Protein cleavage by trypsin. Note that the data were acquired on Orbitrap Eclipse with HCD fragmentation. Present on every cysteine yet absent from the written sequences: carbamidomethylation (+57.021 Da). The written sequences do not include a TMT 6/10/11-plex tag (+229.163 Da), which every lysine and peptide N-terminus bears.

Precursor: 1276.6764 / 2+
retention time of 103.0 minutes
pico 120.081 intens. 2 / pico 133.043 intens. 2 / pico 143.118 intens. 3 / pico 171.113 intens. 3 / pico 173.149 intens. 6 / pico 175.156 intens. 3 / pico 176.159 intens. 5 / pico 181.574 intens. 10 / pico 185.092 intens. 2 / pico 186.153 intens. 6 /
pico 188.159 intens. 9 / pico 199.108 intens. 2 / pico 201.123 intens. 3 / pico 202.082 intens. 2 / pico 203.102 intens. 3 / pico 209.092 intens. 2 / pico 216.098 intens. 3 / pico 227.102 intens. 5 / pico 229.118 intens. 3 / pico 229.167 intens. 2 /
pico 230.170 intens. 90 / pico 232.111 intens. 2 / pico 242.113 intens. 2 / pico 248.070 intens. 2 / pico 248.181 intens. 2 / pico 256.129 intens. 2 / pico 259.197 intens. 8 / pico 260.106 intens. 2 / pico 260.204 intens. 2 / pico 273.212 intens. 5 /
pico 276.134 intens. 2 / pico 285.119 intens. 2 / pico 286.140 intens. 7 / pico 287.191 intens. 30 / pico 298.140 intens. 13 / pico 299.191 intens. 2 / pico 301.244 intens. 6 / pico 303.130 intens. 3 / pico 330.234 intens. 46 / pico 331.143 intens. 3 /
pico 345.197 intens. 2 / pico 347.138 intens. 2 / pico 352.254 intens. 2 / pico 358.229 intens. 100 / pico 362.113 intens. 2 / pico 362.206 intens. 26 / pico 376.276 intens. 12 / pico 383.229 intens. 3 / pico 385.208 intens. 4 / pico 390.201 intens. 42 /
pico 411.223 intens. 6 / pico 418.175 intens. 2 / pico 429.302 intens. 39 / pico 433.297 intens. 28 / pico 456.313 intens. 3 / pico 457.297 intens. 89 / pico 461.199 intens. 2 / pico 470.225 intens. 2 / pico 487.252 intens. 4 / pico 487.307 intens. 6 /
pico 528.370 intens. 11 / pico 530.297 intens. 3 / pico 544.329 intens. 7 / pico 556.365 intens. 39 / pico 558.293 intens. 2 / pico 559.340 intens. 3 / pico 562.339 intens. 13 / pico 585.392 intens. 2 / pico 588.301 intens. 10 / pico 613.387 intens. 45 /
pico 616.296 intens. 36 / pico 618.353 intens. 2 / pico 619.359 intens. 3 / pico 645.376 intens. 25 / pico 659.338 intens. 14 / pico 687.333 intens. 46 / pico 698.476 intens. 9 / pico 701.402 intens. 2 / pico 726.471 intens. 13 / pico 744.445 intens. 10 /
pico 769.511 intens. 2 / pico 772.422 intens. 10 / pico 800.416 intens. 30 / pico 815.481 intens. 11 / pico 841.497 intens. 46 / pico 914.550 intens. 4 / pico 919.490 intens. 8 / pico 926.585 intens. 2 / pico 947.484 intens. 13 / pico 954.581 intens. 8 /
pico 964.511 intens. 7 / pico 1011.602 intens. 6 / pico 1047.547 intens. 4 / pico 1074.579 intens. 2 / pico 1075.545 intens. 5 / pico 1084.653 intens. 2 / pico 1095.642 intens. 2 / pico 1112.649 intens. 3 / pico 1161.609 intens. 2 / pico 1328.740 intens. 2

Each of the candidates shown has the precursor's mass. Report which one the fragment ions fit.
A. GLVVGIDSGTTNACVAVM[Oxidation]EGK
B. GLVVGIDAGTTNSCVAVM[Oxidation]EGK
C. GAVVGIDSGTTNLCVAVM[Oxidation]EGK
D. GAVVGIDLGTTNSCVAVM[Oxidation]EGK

D. Matched ions (b and y): 4 for A, 7 for B, 10 for C and 13 for D.

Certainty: 0.99
Annotated peaks:
ion	m/z
y1	376.276
y2	433.297
y3	562.339
b1	287.191
b2	358.229
b3	457.297
b4	556.365
b5	613.387
b6	726.471
b7	841.497
b8	954.581
b9	1011.602
b10	1112.649
y3-H2O	544.329
y4-CH4SO	645.376
y5-CH4SO	744.445
y6-CH4SO	815.481
y7-CH4SO	914.550
y8-CH4SO	1074.579
y9-CH4SO	1161.609
a1	259.197
a2	330.234
a3	429.302
a4	528.370
a5	585.392
a6	698.476
a8	926.585
a10	1084.653
int(AV-CO)	143.118
int(AV)	171.113
int(TT-H2O)	185.092
int(ID-CO)	201.123
int(NS)	202.082
int(TT)	203.102
int(TN)	216.098
int(ID)	229.118
int(CV-CO)	232.111
int(SC)	248.070
int(CV)	260.106
int(TNS-H2O)	285.119
int(GID)	286.140
int(TNS)	303.130
int(CVA)	331.143
int(SCV)	347.138
int(NSC)	362.113
int(VGID)	385.208
int(SCVA)	418.175
immonium C(cam)	133.043
tag ion	230.170